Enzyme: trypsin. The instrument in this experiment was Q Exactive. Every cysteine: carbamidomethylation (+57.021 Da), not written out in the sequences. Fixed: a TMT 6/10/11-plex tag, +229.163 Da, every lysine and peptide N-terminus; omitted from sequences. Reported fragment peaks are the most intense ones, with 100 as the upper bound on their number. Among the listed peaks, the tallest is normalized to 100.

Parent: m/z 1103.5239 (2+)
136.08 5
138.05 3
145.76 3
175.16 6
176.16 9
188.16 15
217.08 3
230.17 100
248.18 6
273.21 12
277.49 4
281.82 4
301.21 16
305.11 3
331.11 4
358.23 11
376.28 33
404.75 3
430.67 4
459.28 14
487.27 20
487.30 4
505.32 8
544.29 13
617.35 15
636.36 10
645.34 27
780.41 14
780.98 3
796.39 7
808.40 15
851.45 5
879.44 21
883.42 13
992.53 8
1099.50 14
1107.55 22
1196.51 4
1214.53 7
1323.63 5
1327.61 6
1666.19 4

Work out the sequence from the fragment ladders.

Neutral mass 2205.033 Da (precursor m/z 1103.5239, 2+).

y-ion ladder, read starting at the C-terminus, from H2O plus a proton (19.018):
y1 376.28: +357.26 = K(+229.16)
y2 505.32: +129.04 = E
y3 636.36: +131.04 = M
y4 796.39: +160.03 = C(+57.02)
y5 883.42: +87.03 = S
y7 1099.50: +216.08 = a gap consistent with D + T, or E + S
y8 1214.53: +115.03 = D
y9 1327.61: +113.08 = L/I
Interval from the last y ion to the full peptide (MH+): 878.43 = residues left unassigned

b ions in order from the N-terminus, measured from a proton (1.007):
b1 301.21: +300.20 = A with the terminal +229.16
b2 358.23: +57.02 = G
b3 487.27: +129.04 = E
b4 544.29: +57.02 = G
b5 645.34: +101.05 = T
b6 808.40: +163.06 = Y
b7 879.44: +71.04 = A
b8 992.53: +113.09 = L/I
b9 1107.55: +115.02 = D
b11 1323.63: +216.08 = a gap consistent with D + T, or E + S

Result: AGEGTYALD{216.08}SCMEK, incomplete where a mass is shown. Leu and Ile weigh the same, so both are written L.

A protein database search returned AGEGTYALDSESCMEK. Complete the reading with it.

SE accounts for the 216.08 gap (calc. 216.075).
Peptide mass: 2205.034 Da (calculated).

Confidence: 99%
Labelled peaks: immonium Y = 136.08 | int(SE) = 217.08 | cleaved tag = 230.17 | a1 = 273.21 | b1 = 301.21 | b2 = 358.23 | y1 = 376.28 | a3 = 459.28 | b3 = 487.27 | y2-H2O = 487.30 | y2 = 505.32 | b4 = 544.29 | a5 = 617.35 | y3 = 636.36 | b5 = 645.34 | a6 = 780.41 | y4 = 796.39 | b6 = 808.40 | a7 = 851.45 | b7 = 879.44 | y5 = 883.42 | b8 = 992.53 | y7 = 1099.50 | b9 = 1107.55 | y8-H2O = 1196.51 | y8 = 1214.53 | b11 = 1323.63 | y9 = 1327.61